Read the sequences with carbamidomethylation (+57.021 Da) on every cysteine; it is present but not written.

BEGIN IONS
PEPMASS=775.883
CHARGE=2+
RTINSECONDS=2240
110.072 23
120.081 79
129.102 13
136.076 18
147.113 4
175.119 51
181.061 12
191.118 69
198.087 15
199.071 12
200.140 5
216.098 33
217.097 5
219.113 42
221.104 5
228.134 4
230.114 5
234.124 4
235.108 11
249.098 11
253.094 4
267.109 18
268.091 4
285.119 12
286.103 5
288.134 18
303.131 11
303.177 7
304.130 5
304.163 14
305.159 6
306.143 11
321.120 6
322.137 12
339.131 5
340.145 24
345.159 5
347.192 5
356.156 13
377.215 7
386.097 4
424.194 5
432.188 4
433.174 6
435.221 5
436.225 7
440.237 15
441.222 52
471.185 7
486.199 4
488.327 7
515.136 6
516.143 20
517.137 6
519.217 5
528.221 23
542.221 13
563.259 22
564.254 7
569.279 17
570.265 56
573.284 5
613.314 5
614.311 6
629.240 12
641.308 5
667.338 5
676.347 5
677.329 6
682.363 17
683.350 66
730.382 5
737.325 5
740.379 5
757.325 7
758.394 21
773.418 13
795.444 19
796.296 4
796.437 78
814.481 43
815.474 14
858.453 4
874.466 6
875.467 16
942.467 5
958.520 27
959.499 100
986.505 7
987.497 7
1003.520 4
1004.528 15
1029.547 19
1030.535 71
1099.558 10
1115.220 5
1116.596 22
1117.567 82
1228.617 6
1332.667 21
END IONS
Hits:
1. AFSQSAYLIEHQ[Deamidated]R [99%]
PTMs: deamidation on Q12; Calculated monoisotopic mass: 1549.7525 Da; Bonds covered: 11 of 12; Measured neutral mass: 1549.751 Da; Stretches of unproven order: A1-F2
Fragment annotation:
mz,ion
110.072,H immonium
120.081,F immonium
136.076,Y immonium
175.119,y1
191.118,a2
198.087,internal SQ-H2O
216.098,internal SQ
217.097,internal FS-H2O
219.113,b2
235.108,internal FS
249.098,internal EH-H2O
267.109,internal EH
285.119,internal SQS-H2O
288.134,b3-H2O
303.131,internal SQS
304.163,y2
306.143,b3
424.194,y3-NH3
441.222,y3
570.265,y4
614.311,y10-H2O 2+
683.350,y5
737.325,b7-H2O
796.437,y6
942.467,y7-NH3
959.499,y7
1030.535,y8
1099.558,y9-H2O
1117.567,y9
1332.667,y11

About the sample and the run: The analysed material came from Homo sapiens. Protease used: trypsin. Fragmentation used: HCD.